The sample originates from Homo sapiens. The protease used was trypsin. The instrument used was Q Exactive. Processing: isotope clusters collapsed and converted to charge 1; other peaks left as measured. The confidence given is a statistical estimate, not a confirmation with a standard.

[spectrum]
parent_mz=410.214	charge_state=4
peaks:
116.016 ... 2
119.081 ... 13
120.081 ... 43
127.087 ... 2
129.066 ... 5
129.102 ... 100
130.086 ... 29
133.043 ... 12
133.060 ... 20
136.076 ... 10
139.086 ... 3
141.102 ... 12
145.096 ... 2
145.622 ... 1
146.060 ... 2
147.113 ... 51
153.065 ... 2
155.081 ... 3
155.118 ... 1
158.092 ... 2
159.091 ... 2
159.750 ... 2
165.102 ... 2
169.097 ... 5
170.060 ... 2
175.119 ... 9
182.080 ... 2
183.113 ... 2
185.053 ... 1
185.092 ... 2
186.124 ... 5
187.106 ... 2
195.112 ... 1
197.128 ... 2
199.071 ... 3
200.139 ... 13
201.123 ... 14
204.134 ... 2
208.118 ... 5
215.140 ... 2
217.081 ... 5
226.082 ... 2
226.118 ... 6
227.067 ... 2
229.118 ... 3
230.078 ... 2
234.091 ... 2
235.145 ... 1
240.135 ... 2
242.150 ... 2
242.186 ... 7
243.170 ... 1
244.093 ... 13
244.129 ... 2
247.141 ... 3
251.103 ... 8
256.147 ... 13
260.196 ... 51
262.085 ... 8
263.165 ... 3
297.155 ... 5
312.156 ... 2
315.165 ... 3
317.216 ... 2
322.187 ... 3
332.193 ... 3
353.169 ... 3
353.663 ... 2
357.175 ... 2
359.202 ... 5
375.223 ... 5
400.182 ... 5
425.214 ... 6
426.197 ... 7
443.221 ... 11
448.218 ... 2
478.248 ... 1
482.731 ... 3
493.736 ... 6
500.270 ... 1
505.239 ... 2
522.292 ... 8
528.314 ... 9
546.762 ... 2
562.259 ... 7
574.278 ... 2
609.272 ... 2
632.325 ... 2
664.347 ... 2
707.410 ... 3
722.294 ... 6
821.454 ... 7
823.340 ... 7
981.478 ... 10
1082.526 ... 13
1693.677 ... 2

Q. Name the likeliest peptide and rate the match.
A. AKDQLTC(+57.02)NK(+57.02)FDLK (confidence 0.90)

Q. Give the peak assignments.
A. y1 +K (147.113), y2 +L (260.196), y3 +D (375.223), y4 +F (522.292), y5 +K(+57.02) (707.410), y6 +N (821.454), y7 +C(+57.02) (981.478), y8 +T (1082.526), b2 +AK (200.139), b3 +D (315.165), b4 +Q (443.221), y1-H2O (129.102), y1-NH3 (130.086), y2-H2O (242.186), y2-NH3 (243.170), y7-NH3^2 (482.731), b2-NH3 (183.113), b3-H2O (297.155), b4-H2O (425.214), b4-NH3 (426.197), internal DQL (357.175), internal K(+57.02)FD (448.218), internal NK(+57.02)FD (562.259), imm. F (120.081), imm. C(cam) (133.043)